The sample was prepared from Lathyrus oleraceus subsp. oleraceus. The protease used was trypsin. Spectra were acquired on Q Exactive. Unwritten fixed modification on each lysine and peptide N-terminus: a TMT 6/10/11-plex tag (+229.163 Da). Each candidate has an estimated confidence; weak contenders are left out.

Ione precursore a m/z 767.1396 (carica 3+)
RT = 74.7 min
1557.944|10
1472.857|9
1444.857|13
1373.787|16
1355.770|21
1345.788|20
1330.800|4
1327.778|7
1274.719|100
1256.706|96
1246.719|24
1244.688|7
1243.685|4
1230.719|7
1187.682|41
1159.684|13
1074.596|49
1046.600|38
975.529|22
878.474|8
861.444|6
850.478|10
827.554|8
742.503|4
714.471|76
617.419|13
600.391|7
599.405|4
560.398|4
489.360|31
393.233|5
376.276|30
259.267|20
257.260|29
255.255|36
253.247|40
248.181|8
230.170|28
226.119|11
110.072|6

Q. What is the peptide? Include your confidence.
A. YRPTMPVISVVIPQLK
Confidence: 0.99
Alternatives: none

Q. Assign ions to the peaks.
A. int PQ at 226.119, cleaved tag at 230.170, y(1) at 376.276, b(1) at 393.233, y(2) at 489.360, y(3)-H2O at 599.405, y(3)-NH3 at 600.391, y(3) at 617.419, y(4) at 714.471, y(5) at 827.554, a(5) at 850.478, b(5)-NH3 at 861.444, b(5) at 878.474, b(6) at 975.529, a(7) at 1046.600, b(7) at 1074.596, a(8) at 1159.684, b(8) at 1187.682, a(9) at 1246.719, b(9)-H2O at 1256.706, b(9) at 1274.719, a(10) at 1345.788, b(10)-H2O at 1355.770, b(10) at 1373.787, a(11) at 1444.857, b(11) at 1472.857

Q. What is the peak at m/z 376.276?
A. m/z 376.276 is labelled y(1), which refers to the last residue (K), charge 1+.

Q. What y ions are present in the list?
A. y1, y2, y3, y4 and y5.

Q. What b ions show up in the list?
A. b1, b5, b6, b7, b8, b9, b10 and b11.

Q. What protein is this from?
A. Pyruvate kinase (KIW84_064783, A0A9D5A6L6, Pisum sativum), residues 428 to 443.